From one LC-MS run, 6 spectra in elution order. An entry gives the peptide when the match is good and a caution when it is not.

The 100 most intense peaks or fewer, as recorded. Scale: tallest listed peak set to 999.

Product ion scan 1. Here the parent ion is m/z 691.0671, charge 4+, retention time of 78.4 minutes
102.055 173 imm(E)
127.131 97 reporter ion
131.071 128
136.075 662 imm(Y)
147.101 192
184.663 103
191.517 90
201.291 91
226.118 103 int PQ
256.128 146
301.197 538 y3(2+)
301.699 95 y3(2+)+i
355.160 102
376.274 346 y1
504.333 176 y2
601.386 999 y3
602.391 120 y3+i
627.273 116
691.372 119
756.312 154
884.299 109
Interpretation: [+42.0106]-VYEAS[+79.9663]EET[+79.9663]VIEEEHVTLPQK[+229.1629]
Est. probability: 0.15
Alternative assignments: [+42.0106]-VYEAS[+79.9663]EETVIEEEHVT[+79.9663]LPQK[+229.1629] (0.15); [+42.0106]-VY[+79.9663]EAS[+79.9663]EETVIEEEHVTLPQK[+229.1629] (0.10); [+42.0106]-VYEASEET[+79.9663]VIEEEHVT[+79.9663]LPQK[+229.1629] (0.10)

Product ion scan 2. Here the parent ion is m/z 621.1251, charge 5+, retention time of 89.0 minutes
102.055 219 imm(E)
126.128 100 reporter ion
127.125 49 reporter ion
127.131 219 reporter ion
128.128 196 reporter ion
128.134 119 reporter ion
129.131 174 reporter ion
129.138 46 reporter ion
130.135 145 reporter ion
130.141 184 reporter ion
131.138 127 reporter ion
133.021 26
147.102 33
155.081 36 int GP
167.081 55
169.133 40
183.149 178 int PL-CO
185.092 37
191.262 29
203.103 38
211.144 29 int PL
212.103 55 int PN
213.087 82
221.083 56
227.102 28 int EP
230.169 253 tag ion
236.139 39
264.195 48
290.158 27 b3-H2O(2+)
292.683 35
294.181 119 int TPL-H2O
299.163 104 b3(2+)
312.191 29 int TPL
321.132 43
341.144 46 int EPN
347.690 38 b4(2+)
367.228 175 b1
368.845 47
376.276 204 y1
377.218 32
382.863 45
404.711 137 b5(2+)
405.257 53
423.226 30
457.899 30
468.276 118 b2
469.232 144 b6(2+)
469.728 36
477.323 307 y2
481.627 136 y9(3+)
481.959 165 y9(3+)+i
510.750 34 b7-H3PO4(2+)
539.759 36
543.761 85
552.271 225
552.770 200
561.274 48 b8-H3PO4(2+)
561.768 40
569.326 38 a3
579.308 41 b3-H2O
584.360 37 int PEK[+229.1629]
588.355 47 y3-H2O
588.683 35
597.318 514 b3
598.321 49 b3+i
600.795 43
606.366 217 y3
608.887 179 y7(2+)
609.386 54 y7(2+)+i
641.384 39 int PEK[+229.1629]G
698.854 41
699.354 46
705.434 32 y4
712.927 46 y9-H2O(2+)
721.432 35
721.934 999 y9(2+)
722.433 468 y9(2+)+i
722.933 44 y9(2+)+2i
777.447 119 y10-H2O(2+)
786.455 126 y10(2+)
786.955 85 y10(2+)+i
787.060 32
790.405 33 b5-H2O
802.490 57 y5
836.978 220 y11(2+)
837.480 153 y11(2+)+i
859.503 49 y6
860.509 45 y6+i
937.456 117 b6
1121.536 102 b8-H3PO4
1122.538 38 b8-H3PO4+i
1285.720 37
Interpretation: [+229.1629]-HTEPNET[+79.9663]TPLTEPEK[+229.1629]GPVETK[+229.1629]
Est. probability: 0.60
Alternative assignments: [+229.1629]-HTEPNETT[+79.9663]PLTEPEK[+229.1629]GPVETK[+229.1629] (0.40)

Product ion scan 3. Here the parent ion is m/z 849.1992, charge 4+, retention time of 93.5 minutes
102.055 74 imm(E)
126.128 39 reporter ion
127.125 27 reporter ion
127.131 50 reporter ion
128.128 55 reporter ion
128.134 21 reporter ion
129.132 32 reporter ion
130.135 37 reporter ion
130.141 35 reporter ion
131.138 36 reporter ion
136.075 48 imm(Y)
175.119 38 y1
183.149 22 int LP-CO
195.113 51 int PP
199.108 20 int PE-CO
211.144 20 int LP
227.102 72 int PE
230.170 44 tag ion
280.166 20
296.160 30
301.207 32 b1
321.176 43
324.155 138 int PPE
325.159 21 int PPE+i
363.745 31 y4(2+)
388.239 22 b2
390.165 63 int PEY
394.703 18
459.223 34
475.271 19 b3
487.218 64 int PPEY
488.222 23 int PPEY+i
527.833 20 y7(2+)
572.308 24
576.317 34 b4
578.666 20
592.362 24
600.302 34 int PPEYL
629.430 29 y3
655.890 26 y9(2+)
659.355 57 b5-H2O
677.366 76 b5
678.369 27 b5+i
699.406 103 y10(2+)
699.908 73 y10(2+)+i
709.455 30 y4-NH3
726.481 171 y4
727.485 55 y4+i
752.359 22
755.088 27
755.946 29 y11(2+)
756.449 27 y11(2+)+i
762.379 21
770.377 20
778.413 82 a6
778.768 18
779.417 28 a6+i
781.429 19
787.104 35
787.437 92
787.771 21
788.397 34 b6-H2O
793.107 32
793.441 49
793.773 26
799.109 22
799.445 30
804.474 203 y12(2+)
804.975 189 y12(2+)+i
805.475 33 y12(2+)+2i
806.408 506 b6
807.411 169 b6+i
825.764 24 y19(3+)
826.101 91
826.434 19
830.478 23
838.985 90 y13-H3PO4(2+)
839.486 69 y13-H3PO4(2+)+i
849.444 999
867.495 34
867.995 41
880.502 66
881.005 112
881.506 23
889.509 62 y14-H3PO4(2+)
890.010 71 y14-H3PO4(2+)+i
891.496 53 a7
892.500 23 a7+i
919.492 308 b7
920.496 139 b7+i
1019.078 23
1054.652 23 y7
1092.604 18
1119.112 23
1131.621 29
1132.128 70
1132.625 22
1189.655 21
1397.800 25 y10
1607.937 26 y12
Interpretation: [+229.1629]-ASSTTELPPEYLTS[+79.9663]PLSQQSQLPPK[+229.1629]R
Est. probability: 0.98

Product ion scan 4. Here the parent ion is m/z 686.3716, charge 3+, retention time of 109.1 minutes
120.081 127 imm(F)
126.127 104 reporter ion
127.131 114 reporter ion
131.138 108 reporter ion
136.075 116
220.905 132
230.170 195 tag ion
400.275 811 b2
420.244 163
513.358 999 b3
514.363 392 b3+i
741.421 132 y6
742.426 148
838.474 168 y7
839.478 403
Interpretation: [+229.1629]-VAIPPS[+79.9663]PFTPPELNLR
Est. probability: 0.55
Alternative assignments: [+229.1629]-VAIPPSPFT[+79.9663]PPELNLR (0.30)

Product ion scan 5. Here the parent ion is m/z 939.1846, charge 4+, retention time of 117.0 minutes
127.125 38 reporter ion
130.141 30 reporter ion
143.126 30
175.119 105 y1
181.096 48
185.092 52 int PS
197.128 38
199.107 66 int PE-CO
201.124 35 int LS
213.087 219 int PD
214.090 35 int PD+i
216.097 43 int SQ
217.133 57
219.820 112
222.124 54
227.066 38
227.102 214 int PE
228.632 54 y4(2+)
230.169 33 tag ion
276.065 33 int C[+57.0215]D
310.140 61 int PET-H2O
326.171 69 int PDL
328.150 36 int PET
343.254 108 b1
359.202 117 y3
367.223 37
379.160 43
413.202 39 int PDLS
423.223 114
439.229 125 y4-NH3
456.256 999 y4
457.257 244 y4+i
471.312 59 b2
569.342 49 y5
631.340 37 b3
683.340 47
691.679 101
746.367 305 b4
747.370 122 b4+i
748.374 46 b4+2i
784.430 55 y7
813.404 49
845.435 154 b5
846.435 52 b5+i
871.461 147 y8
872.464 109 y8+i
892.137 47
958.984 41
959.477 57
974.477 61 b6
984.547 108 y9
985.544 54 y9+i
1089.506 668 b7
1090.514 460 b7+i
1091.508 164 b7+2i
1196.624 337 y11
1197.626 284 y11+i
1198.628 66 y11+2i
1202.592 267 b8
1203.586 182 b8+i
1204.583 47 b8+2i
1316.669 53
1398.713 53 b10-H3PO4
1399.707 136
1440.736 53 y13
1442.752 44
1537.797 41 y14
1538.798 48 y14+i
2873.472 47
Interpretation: [+229.1629]-LQC[+57.0215]DVEDIIT[+79.9663]PEPETS[+79.9663]PPFPDLSSQLPPSR
Est. probability: 0.75
Alternative assignments: [+229.1629]-LQC[+57.0215]DVEDIIT[+79.9663]PEPET[+79.9663]SPPFPDLSSQLPPSR (0.10); [+229.1629]-LQC[+57.0215]DVEDIITPEPET[+79.9663]S[+79.9663]PPFPDLSSQLPPSR (0.10)

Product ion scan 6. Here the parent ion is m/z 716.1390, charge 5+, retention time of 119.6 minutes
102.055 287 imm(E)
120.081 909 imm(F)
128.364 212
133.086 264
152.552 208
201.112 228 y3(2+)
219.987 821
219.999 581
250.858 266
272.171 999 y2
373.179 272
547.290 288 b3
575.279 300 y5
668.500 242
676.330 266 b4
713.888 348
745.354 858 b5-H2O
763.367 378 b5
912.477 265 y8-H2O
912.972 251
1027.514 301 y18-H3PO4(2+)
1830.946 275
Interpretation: [+229.1629]-STEESLSEDAFTESELS[+79.9663]PIREELLSSEPR
Est. probability: 0.65
Alternative assignments: [+229.1629]-STEESLSEDAFTES[+79.9663]ELSPIREELLSSEPR (0.20)

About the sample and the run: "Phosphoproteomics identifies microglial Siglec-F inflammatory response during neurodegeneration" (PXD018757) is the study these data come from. The sample comes from Mus musculus. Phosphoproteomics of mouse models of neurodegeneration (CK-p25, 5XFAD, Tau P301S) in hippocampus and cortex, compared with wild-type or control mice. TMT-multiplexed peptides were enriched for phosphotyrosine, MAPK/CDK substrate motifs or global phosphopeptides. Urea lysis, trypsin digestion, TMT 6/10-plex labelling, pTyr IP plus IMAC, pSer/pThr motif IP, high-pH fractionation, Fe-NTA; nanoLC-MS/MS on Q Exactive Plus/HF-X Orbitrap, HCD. Recorded for this sample: method: TMT labelled, phosphopeptide enrichment, LC-MS/MS. The digestion used trypsin. Precursors were fragmented using HCD.